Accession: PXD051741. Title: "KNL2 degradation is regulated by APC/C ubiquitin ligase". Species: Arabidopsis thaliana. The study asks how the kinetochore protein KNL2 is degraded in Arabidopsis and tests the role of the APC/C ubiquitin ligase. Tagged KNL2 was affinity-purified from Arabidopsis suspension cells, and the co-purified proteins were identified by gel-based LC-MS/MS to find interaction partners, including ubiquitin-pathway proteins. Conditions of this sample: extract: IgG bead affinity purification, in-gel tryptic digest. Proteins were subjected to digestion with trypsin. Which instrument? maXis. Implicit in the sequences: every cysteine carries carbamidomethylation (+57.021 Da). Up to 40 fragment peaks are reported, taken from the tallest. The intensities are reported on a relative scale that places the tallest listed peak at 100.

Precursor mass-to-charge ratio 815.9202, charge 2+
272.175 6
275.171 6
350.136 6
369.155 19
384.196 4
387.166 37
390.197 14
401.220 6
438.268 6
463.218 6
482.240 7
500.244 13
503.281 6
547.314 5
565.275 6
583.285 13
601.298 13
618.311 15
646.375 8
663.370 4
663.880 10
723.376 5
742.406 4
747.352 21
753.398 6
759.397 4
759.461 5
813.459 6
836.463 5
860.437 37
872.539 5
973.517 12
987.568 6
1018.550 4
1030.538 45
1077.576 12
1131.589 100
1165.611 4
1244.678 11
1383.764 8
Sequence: EAWLTGILEDLDQK
Match confidence: confident
Close rivals: none in contention
Modified residues: none
Theoretical neutral mass: 1629.8250 Da
Bond coverage: 10 of 13
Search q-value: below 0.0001
Neutral mass: 1629.826 Da
Fragment matches:
275.171	y2
369.155	b3-H2O
387.166	b3
390.197	y3
401.220	int(WLT)
482.240	b4-H2O
500.244	b4
503.281	y4
583.285	b5-H2O
601.298	b5
618.311	y5
747.352	y6
753.398	b7-H2O
860.437	y7
973.517	y8
1030.538	y9
1131.589	y10
1244.678	y11